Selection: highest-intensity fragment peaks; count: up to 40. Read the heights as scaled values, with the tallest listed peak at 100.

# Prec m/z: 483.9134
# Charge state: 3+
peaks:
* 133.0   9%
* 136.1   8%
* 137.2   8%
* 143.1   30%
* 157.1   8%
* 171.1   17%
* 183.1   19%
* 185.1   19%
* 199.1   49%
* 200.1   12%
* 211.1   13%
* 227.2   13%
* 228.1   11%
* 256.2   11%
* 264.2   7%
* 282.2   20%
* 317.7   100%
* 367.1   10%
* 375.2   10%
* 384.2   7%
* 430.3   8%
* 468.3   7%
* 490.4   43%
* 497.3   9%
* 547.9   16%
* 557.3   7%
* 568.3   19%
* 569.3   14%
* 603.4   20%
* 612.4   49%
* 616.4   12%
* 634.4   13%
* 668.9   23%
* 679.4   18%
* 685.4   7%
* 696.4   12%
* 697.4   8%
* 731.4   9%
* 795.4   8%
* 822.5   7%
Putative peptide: LIEDTEDWR[+10.0083]PR[+10.0083] [99%]
Molecular formula: C50[13C]12H96N10[15N]8O21
Calculated mass: 1448.7163 Da
Explained intensity: 58%
From protein: PDZ and LIM domain protein 5 (PDLIM5, Q96HC4)
Residues: 264-274
Species: Homo sapiens
Order not fixed by the main ion series: T5-E6, W8-R9
Peak assignments: 317.7 [y4^2], 612.4 [y9^2], 199.1 [a2], 490.4 [y7^2], 668.9 [y10^2], 282.2 [y2], 603.4 [y9-H2O^2], 185.1 [y1], 547.9 [y8^2], 634.4 [y4], 227.2 [b2], 616.4 [y4-H2O], 375.2 [y5^2], 430.3 [y3-H2O], 264.2 [y2-H2O]

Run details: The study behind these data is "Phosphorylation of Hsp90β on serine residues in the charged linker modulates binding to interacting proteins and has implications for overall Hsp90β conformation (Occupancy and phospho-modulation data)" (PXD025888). Biological source: Homo sapiens. Mass spectrometer: Orbitrap Fusion. Fragment masses are of low resolution, good to about 0.5 m/z.